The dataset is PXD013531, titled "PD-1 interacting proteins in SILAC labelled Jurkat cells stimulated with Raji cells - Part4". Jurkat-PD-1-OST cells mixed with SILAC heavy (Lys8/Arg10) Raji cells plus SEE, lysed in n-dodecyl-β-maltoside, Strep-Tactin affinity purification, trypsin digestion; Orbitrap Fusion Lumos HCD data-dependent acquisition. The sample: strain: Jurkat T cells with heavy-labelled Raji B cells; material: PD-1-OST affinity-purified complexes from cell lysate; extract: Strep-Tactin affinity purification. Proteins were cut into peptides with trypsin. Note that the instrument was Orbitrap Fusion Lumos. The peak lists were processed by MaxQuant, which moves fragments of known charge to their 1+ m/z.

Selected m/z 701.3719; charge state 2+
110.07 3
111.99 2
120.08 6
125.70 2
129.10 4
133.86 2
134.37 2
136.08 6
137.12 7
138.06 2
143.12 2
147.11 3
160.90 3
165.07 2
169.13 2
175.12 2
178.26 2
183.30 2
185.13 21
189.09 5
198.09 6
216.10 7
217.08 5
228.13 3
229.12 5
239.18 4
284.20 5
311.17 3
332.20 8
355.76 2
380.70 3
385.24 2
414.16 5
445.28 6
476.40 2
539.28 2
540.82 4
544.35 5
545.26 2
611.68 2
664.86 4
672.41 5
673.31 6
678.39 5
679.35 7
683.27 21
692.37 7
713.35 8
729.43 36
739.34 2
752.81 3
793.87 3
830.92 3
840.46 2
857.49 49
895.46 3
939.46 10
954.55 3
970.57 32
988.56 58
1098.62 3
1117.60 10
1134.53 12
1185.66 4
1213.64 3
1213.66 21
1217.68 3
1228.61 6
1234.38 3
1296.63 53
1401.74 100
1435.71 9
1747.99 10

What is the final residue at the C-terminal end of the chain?
Arginine (R)

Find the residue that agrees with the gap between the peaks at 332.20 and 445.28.
Between the peaks lies a gap of 113.08, matching leucine or isoleucine (L/I), for which the residue mass is 113.08.

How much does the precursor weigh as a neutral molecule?
Mass (neutral) 1400.729 Da, computed as (m/z − 1.00728) × 2.

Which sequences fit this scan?
TDSQLQGQVLFR(+10.01) [0.99]

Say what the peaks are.
1401.74 → parent
857.49 → y(7)
729.43 → y(6)
970.57 → y(8)
185.13 → y(1)
939.46 → b(9)-H2O
332.20 → y(2)
692.37 → parent-H2O^2
445.28 → y(3)
120.08 → imm F
673.31 → b(6)
544.35 → y(4)
414.16 → b(4)-H2O
217.08 → b(2)
189.09 → a(2)
672.41 → y(5)
1185.66 → y(10)
1098.62 → y(9)
840.46 → y(7)-NH3
545.26 → b(5)

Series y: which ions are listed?
y1, y2, y3, y4, y5, y6, y7, y8, y9 and y10.

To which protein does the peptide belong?
Midasin (MDN1, Q9NU22), residues 3130 to 3141.